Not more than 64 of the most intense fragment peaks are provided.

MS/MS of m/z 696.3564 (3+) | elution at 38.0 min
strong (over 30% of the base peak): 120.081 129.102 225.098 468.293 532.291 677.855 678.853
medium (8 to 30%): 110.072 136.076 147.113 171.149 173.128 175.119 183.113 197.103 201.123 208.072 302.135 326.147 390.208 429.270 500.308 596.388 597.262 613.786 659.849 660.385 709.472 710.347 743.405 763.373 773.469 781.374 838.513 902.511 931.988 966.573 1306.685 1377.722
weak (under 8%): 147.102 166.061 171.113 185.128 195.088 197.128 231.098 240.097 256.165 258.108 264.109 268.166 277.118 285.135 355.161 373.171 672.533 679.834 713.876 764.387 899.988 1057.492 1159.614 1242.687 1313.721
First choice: SHTEAALAFEQELKPLM(+15.99)R
Confidence: 0.99
PTMs: oxidation on M17 | Elemental formula: C91H147N25O29S | Monoisotopic mass: 2086.0517 Da | Error: -2.1 ppm | Backbone bonds with an ion: 12 of 17 | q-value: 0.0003 | Protein match: SH2 domain-containing protein 3A (SH2D3A, Q9BRG2) | Neutral mass: 2086.047 Da
Matched peaks: 175.119 y1, 532.291 y4, 660.385 y5, 773.469 y6, 902.511 y7, 1159.614 y9, 1306.685 y10, 1377.722 y11, 931.988 y16++, 225.098 b2, 326.147 b3, 597.262 b6, 710.347 b7, 1057.492 b10, 468.293 y4-CH4SO, 596.388 y5-CH4SO, 709.472 y6-CH4SO, 838.513 y7-CH4SO, 966.573 y8-CH4SO, 1242.687 y10-CH4SO, 1313.721 y11-CH4SO, 899.988 y16-CH4SO++, 763.373 b8-H2O, 197.103 a2, 185.128 internal AL, 231.098 internal TE, 240.097 internal EQ-H2O, 256.165 internal AAL, 258.108 internal EQ, 277.118 internal FE, 302.135 internal TEA, 373.171 internal TEAA, 110.072 imm. H, 120.081 imm. F

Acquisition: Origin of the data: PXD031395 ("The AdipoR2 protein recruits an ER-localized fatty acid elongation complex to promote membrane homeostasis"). Species in the dataset: Caenorhabditis elegans and Homo sapiens. enzyme=trypsin. MS/MS fragmentation: HCD.